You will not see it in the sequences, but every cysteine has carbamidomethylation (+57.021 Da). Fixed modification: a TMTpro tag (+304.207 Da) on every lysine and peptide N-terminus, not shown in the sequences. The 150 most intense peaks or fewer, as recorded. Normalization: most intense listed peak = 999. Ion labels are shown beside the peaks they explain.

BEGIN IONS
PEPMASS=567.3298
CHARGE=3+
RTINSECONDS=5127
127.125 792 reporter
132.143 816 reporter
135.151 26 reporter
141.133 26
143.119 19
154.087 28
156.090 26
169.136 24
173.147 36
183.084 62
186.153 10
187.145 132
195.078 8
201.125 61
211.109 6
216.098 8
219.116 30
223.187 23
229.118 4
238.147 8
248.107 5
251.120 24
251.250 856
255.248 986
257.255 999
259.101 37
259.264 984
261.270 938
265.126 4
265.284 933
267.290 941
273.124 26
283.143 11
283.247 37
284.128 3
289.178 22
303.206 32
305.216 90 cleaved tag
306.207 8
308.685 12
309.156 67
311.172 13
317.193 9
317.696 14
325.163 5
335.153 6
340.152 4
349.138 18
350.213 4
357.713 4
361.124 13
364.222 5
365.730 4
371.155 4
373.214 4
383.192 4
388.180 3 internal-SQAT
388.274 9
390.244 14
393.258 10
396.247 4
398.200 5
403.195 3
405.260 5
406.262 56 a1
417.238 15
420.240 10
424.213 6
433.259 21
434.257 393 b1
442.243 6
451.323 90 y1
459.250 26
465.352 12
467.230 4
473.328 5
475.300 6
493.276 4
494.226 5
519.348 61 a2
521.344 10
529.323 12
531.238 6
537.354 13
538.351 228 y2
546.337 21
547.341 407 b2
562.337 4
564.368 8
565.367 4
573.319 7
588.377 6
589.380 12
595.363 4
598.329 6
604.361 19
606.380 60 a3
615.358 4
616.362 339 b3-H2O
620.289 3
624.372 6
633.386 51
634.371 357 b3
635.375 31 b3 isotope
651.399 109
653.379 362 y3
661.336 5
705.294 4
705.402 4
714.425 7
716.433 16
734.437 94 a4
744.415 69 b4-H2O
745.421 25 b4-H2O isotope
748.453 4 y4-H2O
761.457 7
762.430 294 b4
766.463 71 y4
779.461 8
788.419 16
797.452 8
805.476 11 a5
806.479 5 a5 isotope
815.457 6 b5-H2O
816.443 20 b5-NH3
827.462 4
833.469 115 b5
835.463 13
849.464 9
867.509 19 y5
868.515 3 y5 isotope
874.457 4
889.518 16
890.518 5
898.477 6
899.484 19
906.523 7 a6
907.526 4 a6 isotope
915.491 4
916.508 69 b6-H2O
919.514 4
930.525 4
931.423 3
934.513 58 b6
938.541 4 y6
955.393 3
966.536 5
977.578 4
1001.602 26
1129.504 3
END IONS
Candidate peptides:
1. ELSQATIDSK	0.99
Elemental formula: C61[13C]14H128N14[15N]4O25; Calculated mass: 1698.9649 Da; Share of listed intensity explained: 38%; Backbone bonds with an ion: 9 of 9; Observed mass: 1698.968 Da; Order not fixed by the main ion series: none

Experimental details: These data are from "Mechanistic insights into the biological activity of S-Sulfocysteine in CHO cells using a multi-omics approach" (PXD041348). Taxonomy: Cricetulus griseus. Digest: trypsin. For these measurements the instrument was timsTOF Pro.